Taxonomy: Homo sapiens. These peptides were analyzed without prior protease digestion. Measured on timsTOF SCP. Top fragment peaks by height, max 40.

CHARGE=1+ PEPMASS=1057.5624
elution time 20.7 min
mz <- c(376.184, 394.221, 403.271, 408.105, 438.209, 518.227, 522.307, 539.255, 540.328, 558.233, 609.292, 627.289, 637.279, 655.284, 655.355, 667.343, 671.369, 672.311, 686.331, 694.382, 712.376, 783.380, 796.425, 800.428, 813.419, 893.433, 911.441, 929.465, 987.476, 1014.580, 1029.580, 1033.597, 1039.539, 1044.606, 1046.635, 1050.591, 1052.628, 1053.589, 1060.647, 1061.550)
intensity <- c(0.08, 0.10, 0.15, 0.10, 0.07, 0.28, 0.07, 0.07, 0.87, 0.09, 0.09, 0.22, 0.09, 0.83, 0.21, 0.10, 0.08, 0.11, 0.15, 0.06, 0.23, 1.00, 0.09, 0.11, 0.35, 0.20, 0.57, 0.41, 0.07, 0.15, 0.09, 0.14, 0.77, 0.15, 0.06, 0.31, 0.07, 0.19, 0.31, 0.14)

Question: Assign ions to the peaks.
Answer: internal HKQ = 394.221 | y3 = 403.271 | internal GDHK = 438.209 | b5 = 518.227 | y4 = 540.328 | a6 = 627.289 | b6-H2O = 637.279 | b6 = 655.284 | y5 = 655.355 | y6 = 712.376 | b7 = 783.380 | y7 = 813.419 | b8-H2O = 893.433 | b8 = 911.441 | precursor-H2O = 1039.539

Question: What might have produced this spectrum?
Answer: {"PFTGDHKQK": 0.99}

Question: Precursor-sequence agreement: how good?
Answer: Error in ppm: +18.8 (calculated m/z 1057.5425).